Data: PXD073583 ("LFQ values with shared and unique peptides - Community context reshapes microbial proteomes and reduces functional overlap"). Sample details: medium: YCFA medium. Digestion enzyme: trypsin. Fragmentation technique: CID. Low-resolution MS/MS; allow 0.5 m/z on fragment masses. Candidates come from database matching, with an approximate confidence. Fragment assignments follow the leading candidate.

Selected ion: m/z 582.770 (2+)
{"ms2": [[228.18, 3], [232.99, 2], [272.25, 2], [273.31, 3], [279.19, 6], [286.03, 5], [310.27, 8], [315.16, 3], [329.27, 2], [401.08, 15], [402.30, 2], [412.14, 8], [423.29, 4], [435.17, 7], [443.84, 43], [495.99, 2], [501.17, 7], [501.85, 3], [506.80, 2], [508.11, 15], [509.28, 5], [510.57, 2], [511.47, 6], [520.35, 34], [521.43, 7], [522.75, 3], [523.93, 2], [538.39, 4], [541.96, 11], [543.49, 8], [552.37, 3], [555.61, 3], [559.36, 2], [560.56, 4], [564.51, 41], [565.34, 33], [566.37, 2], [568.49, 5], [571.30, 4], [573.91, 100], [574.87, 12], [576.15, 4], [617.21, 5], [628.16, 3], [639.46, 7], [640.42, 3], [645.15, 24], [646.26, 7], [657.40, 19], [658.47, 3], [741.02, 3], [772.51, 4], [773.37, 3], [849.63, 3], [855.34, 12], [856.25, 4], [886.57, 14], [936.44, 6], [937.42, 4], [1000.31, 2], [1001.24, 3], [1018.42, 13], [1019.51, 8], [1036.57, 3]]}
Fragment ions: 310.27 y2 +YK, 423.29 y3 +I, 520.35 y4 +P, 657.40 y5 +H, 772.51 y6 +D, 886.57 y7 +N, 443.84 y7^2+, 279.19 b2 +YD, 508.11 b4 +ND, 645.15 b5 +H, 855.34 b7 +PI, 1018.42 b8 +Y, 628.16 b5-NH3, 573.91 p-H2O^2+, 509.28 b4 13C, 521.43 y4 13C, 646.26 b5 13C, 658.47 y5 13C, 856.25 b7 13C, 1019.51 b8 13C
Sequence: YDNDHPIYK - 0.99
Modified residues: none
Chemical formula: C53H73N13O17
Calculated mass: 1163.5247 Da
Source protein: non-reducing end alpha-L-arabinofuranosidase (SAMN02745229_01022, A0A1M5WEP8)